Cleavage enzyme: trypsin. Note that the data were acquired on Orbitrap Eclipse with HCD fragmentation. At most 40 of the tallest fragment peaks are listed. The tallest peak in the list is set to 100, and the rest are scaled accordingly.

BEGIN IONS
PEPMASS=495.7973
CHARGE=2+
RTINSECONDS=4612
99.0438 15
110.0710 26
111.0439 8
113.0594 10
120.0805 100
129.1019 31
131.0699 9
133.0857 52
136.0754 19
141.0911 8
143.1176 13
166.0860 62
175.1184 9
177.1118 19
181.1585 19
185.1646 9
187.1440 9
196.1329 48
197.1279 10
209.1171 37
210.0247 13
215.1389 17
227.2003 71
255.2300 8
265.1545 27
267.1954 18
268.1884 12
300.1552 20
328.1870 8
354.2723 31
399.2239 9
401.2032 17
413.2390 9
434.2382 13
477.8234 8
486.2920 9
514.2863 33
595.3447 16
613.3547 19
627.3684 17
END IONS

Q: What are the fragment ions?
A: y1 = 166.0860; y2 = 265.1545; b2 = 215.1389; b5 = 514.2863; b6 = 627.3684; b2-H2O = 197.1279; a2 = 187.1440; a5 = 486.2920; LAD internal = 300.1552; DIV internal = 328.1870; ADIV internal = 399.2239; TLAD internal = 401.2032; LADI internal = 413.2390; imm F = 120.0805

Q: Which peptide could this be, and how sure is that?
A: ITLADIVVF (0.99)

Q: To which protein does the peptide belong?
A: Elongation factor 1-gamma (eEF1gamma, Q9NJH0), residues 153 to 161.

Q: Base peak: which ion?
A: That peak, m/z 120.0805, is imm F: the immonium ion of phenylalanine.